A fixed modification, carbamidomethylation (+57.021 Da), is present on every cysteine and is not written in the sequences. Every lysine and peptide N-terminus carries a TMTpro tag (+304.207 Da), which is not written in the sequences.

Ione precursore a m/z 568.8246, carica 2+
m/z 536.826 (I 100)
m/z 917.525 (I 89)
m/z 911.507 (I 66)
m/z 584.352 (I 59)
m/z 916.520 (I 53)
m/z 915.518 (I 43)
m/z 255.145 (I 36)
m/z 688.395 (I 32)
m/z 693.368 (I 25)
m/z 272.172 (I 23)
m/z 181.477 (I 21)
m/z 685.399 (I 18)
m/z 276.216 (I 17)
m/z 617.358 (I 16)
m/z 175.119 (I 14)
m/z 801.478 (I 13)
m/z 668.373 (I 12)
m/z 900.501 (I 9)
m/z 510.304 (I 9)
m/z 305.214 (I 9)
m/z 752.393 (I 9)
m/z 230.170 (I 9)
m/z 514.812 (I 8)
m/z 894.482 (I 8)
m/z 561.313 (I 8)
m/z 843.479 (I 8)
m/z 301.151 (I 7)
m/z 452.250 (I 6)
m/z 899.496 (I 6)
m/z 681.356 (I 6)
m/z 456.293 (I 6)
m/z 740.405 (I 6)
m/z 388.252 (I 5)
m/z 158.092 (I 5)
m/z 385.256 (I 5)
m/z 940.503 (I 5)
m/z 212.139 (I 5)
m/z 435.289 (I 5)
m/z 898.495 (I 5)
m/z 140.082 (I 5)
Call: M(+15.99)TQALPR
Conf.: secure, 99%
Alternative assignments: none in contention
Chemical formula: C42[13C]7H86N12[15N]2O14S | Calculated mass: 1135.6344 Da | Error: +0.2 ppm | Share of listed intensity explained: 48% | Bond coverage: 6 of 6 | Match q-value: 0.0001 | Organism: Mus musculus | Residues whose order the peaks leave open: none
Fragment annotation:
y1	175.119
y2	272.172
y3	385.256
y4	456.293
y5	584.352
y6	685.399
b1	452.250
b3	681.356
b4	752.393
y1-NH3	158.092
y2-NH3	255.145
y6-NH3	668.373
b3-CH4SO	617.358
b4-CH4SO	688.395
b5-CH4SO	801.478
precursor-CH4SO 2+	536.826
int TQA	301.151
tag ion	305.214

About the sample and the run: Organisms in this study: Homo sapiens and Mus musculus. Sample conditions: run type: fraction series; material: hippocampus; tmt channels: wild type and Crbn knockout mice (4 each); fraction: 14. Digestion: trypsin. Which instrument and fragmentation? Orbitrap Eclipse and HCD.